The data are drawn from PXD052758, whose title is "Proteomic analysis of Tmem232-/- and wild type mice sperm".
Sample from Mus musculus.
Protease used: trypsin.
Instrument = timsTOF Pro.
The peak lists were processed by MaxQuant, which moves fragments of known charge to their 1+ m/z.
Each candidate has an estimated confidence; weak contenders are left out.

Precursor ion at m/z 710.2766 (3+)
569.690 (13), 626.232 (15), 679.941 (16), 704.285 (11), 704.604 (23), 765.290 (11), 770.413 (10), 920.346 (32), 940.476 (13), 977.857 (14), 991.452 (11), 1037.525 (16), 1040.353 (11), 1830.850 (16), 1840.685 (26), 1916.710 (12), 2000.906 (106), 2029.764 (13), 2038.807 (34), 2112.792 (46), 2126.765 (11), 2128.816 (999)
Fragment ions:
y6 765.29
y8 +LL 991.45
y16 2029.76
b9^2 569.69
b10^2 +L 626.23
b15^2 920.35
b16^2 +D 977.86
p-17^3 704.60
p 2128.82
Best candidate: VNKEC[Carbamidomethyl]C[Carbamidomethyl]HGDLLEC[Carbamidomethyl]ADDR + a calcium ion in place of two protons (+37.947 Da) (site open)
Estimated confidence: toss-up
Alternative assignments: none
Precursor neutral mass: 2127.808 Da